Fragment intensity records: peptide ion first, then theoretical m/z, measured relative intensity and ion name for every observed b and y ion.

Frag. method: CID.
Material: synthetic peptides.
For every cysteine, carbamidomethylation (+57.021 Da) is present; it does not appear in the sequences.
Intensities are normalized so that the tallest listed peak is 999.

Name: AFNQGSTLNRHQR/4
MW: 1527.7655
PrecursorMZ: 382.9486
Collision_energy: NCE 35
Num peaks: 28
147.42 1 y3^3+
175.12 4 y1
199.45 1 y4^3+
219.11 198 b2
237.47 5 y5^3+
275.16 8 y6^3+
298.67 2 y4^2+
303.18 26 y2
308.84 30 y7^3+
333.16 16 b3
337.85 17 y8^3+
355.69 63 y5^2+
356.86 46 y9^3+
399.55 37 y10^3+
409.54 5 b11^3+
412.24 112 y6^2+
437.56 999 y11^3+
452.23 1 b12^3+
461.21 15 b4
462.76 186 y7^2+
486.58 225 y12^3+
506.28 63 y8^2+
518.24 21 b5
596.34 1 y4
598.82 18 y10^2+
605.27 6 b6
677.83 1 b12^2+
706.32 3 b7

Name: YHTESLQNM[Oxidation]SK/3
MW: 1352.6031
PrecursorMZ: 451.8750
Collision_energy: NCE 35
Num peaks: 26
147.11 17 y1
234.14 66 y2
248.12 35 y4^2+
266.11 4 b4^2+
301.13 16 b2
309.63 36 b5^2+
312.14 389 y5^2+
366.17 720 b6^2+
368.69 84 y6^2+
381.18 61 y3
402.18 9 b3
412.20 38 y7^2+
487.22 63 b8^2+
495.22 867 y4
527.25 17 y9^2+
531.22 74 b4
560.74 161 b9^2+
595.78 40 y10^2+
604.26 78 b10^2+
618.25 249 b5
623.28 999 y5
731.34 219 b6
736.37 10 y6
823.40 2 y7
859.39 20 b7
973.44 1 b8

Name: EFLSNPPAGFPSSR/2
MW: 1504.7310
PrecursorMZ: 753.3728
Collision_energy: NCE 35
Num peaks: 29
262.15 8 y2
277.12 37 b2
349.18 8 y3
390.20 33 b3
409.71 7 y8^2+
446.24 290 y4
458.24 182 y9^2+
477.23 19 b4
515.26 20 y10^2+
558.78 18 y11^2+
591.28 156 b5
593.30 44 y5
615.32 94 y12^2+
650.33 89 y6
688.33 30 b6
721.36 64 y7
785.38 4 b7
818.42 100 y8
856.42 29 b8
913.44 11 b9
915.47 999 y9
1029.51 113 y10
1060.51 103 b10
1116.54 90 y11
1157.56 9 b11
1229.63 15 y12
1244.59 8 b12
1331.63 7 b13
1376.70 4 y13